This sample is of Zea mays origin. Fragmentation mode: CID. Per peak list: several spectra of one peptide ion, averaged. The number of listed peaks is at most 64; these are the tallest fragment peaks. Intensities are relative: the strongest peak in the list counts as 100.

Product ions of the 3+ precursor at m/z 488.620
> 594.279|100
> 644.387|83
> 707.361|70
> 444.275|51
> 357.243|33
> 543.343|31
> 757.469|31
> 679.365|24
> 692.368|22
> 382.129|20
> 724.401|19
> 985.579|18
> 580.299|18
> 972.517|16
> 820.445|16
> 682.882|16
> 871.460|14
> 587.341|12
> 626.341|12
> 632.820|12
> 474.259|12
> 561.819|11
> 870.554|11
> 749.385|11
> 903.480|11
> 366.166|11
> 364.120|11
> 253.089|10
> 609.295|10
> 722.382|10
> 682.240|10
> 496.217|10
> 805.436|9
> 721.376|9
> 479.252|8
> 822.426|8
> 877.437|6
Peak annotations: [(357.24, "y3 +PIK"), (444.28, "y4 +S"), (543.34, "y5 +V"), (644.39, "y6 +T"), (757.47, "y7 +L"), (870.55, "y8 +I"), (985.58, "y9 +D"), (561.82, "y10²⁺ +H"), (626.34, "y11²⁺ +E"), (682.88, "y12²⁺ +L"), (479.25, "b4"), (594.28, "b5 +D"), (707.36, "b6 +I"), (820.45, "b7 +L"), (903.48, "b8-H2O"), (679.37, "a6"), (253.09, "internal HD"), (364.12, "internal EHD-H2O"), (366.17, "internal HDI"), (382.13, "internal EHD")]
Match: VLEHDILTVSPIK
ID confidence: confident
Modified residues: none; Explained intensity: 74%; Order taken from the database: P11-K13